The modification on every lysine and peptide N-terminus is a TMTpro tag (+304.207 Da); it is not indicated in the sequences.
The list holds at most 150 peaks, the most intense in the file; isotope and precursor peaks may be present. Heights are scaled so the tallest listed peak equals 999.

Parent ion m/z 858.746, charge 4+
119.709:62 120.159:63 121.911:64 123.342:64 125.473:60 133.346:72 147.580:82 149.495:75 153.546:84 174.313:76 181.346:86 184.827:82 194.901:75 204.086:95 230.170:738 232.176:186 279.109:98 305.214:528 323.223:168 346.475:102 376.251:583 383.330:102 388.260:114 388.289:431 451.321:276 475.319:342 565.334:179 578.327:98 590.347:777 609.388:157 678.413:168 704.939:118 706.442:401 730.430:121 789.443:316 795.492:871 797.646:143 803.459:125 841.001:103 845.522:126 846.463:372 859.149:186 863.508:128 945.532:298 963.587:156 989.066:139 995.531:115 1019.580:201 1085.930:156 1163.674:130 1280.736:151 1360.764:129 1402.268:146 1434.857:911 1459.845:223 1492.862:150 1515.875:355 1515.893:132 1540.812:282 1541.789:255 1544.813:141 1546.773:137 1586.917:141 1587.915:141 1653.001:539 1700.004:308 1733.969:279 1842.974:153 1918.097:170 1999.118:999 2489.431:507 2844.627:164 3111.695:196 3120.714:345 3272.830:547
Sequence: AVNQAGVGKPSDLAGPVVAETRPGTK
Reliability: 90%
Elemental formula: C132[13C]21H258N36[15N]6O45 | Calculated monoisotopic mass: 3430.9718 Da | Matched intensity: 27% | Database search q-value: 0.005 | Taxon: Mus musculus | Measured neutral mass: 3430.955 Da | Order not shown by the fragments: N3-K9, P10-D12, G15-V18, A19-E20, T21-R22, G24-T25
Fragment assignments: y1 451.321 | y3 609.388 | y4 706.442 | y6 963.587 | y8 1163.674 | y12 1515.875 | y13 1586.917 | y14 1700.004 | y17 1999.118 | y25^3+ 1019.580 | b1 376.251 | b2 475.319 | y5-NH3 845.522 | cleaved tag 305.214 | y13 iso1 1587.915

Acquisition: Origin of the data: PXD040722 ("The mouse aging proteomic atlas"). The sample derives from Mus musculus. Sample conditions: strain: C57BL/6J; genotype: wild type; mixed in run: ages 6, 15, 24 and 30 months. Peptides were produced with trypsin as the protease. Instrument for these spectra: Orbitrap Fusion Lumos.